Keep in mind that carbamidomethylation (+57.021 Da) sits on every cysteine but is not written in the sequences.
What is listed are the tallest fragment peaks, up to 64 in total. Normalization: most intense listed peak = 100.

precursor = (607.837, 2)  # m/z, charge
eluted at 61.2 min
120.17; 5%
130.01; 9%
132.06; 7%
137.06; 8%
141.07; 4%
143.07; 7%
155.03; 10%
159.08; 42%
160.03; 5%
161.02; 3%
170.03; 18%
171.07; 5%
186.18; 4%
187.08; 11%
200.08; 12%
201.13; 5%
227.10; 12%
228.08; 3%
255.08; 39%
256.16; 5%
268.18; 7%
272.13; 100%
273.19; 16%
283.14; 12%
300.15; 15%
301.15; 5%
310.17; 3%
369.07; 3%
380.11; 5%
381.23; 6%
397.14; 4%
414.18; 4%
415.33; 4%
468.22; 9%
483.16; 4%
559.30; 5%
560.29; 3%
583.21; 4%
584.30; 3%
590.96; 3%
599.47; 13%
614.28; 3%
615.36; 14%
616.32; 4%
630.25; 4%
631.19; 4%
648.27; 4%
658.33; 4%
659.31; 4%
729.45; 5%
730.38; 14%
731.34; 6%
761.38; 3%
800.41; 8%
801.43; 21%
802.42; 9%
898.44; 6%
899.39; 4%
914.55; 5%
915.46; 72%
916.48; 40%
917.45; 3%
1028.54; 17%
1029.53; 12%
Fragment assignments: a2 at 272.13, y8 at 915.46, y8 M+1 at 916.48, y7 at 801.43, y9 at 1028.54, b2 at 300.15, y6 at 730.38, y5 at 615.36, b2-NH3 at 283.14, y9 M+1 at 1029.53, y1 at 155.03, y7 M+1 at 802.42, b4-NH3 or y4 at 468.22, y1-H2O at 137.06, y2 at 268.18, y3 at 381.23, y8-NH3 at 898.44, y6 M+1 at 731.34, F immonium at 120.17, b3 at 414.18, y8-NH3 M+1 at 899.39, b3-NH3 at 397.14, y5 M+1 at 616.32, b5-NH3 at 583.21
Putative peptide: WINADFSLLK[Label:13C(6)15N(2)]
Probability: 0.99
Modifications: a heavy SILAC label on K10 | Molecular formula: C52[13C]6H87N11[15N]2O15 | Backbone bonds with an ion: 8 of 9 | Protein: Arginine--tRNA ligase, cytoplasmic (YDR341C, Q05506) | Position in protein: 511-520 | Neutral mass: 1213.659 Da

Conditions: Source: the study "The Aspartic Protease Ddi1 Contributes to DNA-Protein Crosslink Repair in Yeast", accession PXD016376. The material is from Saccharomyces cerevisiae. Chromatin pellets in 8 M urea, reduced/alkylated, Benzonase plus LysC then trypsin digestion, C18 desalting; 50 cm C18 nano-LC (nLC1000) on Orbitrap Fusion, HCD/EThcD fragmentation, ion-trap MS/MS, SILAC quantification. Sample conditions: material: chromatin fraction. The protease here was trypsin. Acquisition: HCD on Orbitrap Fusion. MS2 resolution: low (0.5 m/z tolerance).